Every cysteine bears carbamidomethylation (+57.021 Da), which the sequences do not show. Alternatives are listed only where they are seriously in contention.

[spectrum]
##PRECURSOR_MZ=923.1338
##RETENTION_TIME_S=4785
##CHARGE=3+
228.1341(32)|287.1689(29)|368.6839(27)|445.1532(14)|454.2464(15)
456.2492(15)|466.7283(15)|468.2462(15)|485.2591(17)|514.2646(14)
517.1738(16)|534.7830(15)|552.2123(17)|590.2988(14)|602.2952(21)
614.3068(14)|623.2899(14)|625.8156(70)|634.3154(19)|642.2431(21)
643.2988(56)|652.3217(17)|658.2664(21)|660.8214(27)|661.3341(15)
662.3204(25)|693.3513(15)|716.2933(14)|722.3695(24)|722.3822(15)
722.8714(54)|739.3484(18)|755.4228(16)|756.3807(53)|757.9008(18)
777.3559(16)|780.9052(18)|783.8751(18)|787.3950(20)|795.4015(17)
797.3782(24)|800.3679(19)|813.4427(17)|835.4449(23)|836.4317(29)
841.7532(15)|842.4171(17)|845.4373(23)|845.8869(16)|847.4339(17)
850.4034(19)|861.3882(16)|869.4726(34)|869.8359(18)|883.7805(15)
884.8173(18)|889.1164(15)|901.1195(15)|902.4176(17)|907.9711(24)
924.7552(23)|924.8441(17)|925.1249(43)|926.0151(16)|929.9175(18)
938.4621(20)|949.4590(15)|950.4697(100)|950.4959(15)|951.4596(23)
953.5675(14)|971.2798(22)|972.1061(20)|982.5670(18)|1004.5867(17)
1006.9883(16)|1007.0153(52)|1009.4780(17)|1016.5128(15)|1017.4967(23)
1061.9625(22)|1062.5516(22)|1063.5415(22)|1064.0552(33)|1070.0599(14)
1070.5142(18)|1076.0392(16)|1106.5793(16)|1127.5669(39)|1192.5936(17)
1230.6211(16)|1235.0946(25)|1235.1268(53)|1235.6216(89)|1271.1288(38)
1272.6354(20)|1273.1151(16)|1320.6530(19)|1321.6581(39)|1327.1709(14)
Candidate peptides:
1. NIASQEIIPWQMQVLWHPQYGTK: 30%
Matched peaks: 468.2462 = y4, 693.3513 = y6 +PQ, 1016.5128 = y8 +WH, 1127.5669 = y18(2+), 1235.1268 = y20(2+) +SQ, 847.4339 = y21(3+) +A, 1327.1709 = y22(2+) +I, 228.1341 = b2 +NI, 514.2646 = b5 +ASQ, 643.2988 = b6 +E, 756.3807 = b7 +I, 869.4726 = b8 +I, 287.1689 = y3-H2O, 739.3484 = b7-NH3, 1235.6216 = y20(2+) iso1

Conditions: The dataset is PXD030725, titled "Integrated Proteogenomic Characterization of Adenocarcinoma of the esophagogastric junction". Sample organism: Homo sapiens. The sample: material: esophagogastric junction tissue. Enzyme used for proteolysis: trypsin. Instrument: autoflex.